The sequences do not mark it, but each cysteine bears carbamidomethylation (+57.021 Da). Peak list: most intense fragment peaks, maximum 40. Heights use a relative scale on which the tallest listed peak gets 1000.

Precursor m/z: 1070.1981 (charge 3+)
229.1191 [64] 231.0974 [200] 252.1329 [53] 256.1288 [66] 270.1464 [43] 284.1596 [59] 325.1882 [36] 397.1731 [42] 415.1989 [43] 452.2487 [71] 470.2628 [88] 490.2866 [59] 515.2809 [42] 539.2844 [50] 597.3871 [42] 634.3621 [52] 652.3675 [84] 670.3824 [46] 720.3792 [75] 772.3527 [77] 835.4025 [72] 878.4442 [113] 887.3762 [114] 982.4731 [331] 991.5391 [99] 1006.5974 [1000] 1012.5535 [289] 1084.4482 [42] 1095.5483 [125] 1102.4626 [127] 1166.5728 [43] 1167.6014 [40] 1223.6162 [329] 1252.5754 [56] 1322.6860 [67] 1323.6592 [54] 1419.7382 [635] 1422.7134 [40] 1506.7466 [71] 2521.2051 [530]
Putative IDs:
1. SVSITLSPPSDIFDDQSPVGAIFDTETLEK	probable, 90%
Mods: none; Chemical formula: C142H222N32O52; Intensity explained: 54%; Bond coverage: 9 of 29; Protein match: Desmoplakin-A (dspa, A0A8M2BID5); Location: 1798-1827; Taxon: Danio rerio; Specificity: one end was not made by the enzyme
Assignments: 229.12: internal DI, 231.10: internal TE, 256.13: b3-H2O, 284.16: internal SPV, 325.19: internal PVGA, 397.17: internal PPSD, 470.26: b5-H2O, 490.29: y4, 539.28: y9-H2O++, 670.38: b7-H2O, 720.38: y6, 835.40: y7, 982.47: y8, 1095.55: y9, 1223.62: y11, 1252.58: y23-NH3++, 1322.69: y12, 1419.74: y13, 2521.21: y23

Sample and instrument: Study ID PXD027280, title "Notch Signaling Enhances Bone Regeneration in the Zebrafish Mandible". The sample was prepared from Danio rerio. Conditions of this sample: material: regenerating mandible tissue. Digest: trypsin. These spectra were measured on Q Exactive HF. Processing: isotope clusters collapsed and converted to charge 1; other peaks left as measured.